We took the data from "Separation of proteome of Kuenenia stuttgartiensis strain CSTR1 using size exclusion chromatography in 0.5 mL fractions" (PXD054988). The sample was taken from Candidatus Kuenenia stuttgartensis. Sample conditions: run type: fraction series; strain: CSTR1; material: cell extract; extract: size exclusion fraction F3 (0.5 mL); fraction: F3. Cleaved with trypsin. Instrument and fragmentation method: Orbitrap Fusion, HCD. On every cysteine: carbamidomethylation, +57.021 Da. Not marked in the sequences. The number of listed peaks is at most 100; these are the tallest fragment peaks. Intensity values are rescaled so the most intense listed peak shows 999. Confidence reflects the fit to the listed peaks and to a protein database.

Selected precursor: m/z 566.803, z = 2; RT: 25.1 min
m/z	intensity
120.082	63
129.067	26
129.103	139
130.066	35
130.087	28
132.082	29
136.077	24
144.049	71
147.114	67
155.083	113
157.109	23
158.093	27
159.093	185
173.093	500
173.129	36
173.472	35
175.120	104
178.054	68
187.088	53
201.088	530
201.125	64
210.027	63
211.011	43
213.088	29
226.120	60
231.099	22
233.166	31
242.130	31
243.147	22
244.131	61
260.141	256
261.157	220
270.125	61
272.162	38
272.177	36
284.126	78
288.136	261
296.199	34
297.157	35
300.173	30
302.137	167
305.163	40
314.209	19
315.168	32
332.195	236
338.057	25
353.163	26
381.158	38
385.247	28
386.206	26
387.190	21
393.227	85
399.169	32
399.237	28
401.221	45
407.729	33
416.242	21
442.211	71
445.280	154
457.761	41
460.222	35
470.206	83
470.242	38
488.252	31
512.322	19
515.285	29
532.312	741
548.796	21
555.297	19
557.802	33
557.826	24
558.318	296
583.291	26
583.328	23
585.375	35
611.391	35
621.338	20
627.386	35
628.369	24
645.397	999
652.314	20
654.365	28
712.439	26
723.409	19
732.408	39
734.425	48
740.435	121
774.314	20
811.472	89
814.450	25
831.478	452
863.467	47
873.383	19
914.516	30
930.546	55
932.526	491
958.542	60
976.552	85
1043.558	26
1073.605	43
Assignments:
y1: 147.114
y2: 261.157
y3: 332.195
y4: 445.280
y5: 532.312
y6: 645.397
y7: 831.478
y7 2+: 416.242
y8: 932.526
b2: 201.088
b3: 302.137
y1-H2O: 129.103
y1-NH3: 130.087
y2-H2O: 243.147
y2-NH3: 244.131
y3-NH3: 315.168
y5-NH3: 515.285
y6-H2O: 627.386
y6-NH3: 628.369
y7-NH3: 814.450
y7-NH3 2+: 407.729
y8-H2O: 914.516
y8-H2O 2+: 457.761
y9-H2O: 1043.558
b3-H2O: 284.126
b4-H2O: 470.206
b5-H2O: 583.291
a2: 173.093
precursor-H2O 2+: 557.802
LS-CO internal: 173.129
LS internal: 201.125
ET-H2O internal: 213.088
ET internal: 231.099
TW-CO internal: 260.141
TW-H2O internal: 270.125
SLA internal: 272.162
WL-CO internal: 272.177
TW internal: 288.136
LSL-H2O internal: 296.199
WL internal: 300.173
LSL internal: 314.209
LSLA internal: 385.247
SLAN internal: 386.206
TWL internal: 401.221
TWLS internal: 488.252
imm W: 159.093
Hits:
1. AETWLSLANK	confident, 99%
Mods: none | Formula: C51H81N13O16 | Calculated mass: 1131.5924 Da | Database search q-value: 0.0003 | Source protein: ATP synthase epsilon chain (atpC, Q1Q3G9) | Protein positions: 125-134 | Species: Kuenenia stuttgartiensis | Observed mass: 1131.591 Da | Order not shown by the fragments: A1-E2